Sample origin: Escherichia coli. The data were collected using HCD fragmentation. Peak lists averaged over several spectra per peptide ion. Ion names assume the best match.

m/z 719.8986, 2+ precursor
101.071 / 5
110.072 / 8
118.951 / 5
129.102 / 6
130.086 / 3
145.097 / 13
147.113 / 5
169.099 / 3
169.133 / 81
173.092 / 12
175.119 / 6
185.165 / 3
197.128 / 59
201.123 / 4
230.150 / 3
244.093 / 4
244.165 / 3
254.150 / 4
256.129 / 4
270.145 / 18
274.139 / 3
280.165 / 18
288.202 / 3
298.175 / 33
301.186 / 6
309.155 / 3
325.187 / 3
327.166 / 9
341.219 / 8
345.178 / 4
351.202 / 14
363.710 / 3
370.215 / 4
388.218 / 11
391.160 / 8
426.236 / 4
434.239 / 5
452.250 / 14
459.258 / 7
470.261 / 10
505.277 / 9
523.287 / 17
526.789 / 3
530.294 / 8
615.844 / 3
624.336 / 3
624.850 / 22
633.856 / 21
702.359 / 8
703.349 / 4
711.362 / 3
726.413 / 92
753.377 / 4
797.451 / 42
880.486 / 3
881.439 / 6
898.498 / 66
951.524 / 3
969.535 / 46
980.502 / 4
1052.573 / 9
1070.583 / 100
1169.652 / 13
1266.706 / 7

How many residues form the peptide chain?
Length: 16 residues.

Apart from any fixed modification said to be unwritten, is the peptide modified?
No, nothing to report.

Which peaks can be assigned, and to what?
147.113 (y_1 +K); 244.165 (y_2 +P); 301.186 (y_3 +G); 388.218 (y_4 +S); 459.258 (y_5 +A); 530.294 (y_6 +A); 726.413 (y_8 +PV); 363.710 (y_8^2); 797.451 (y_9 +A); 898.498 (y_10 +T); 969.535 (y_11 +A); 1070.583 (y_12 +T); 1169.652 (y_13 +V); 1266.706 (y_14 +P); 633.856 (y_14^2); 173.092 (b_2 +TA); 270.145 (b_3 +P); 470.261 (b_5 +VT); 129.102 (y_1-18); 130.086 (y_1-17); 880.486 (y_10-18); 951.524 (y_11-18); 1052.573 (y_12-18); 526.789 (y_12-18^2); 624.850 (y_14-18^2); 351.202 (b_4-18); 452.250 (b_5-18); 523.287 (b_6-18); 624.336 (b_7-18); 145.097 (a_2); 169.099 (internal-AP); 169.133 (internal-PV-28); 197.128 (internal-PV); 201.123 (internal-VT); 256.129 (internal-TAT-18); 274.139 (internal-TAT); 280.165 (internal-PVT-18); 298.175 (internal-PVT); 345.178 (internal-TATA); 426.236 (internal-PVAAS)

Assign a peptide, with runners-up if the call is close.
TAPVTATAPVAASGPK
Chance of being right: 0.99

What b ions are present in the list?
b2, b3 and b5.

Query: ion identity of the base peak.
What appears at m/z 1070.583 is y_12, namely the last 12 residues (TATAPVAASGPK), charge 1+.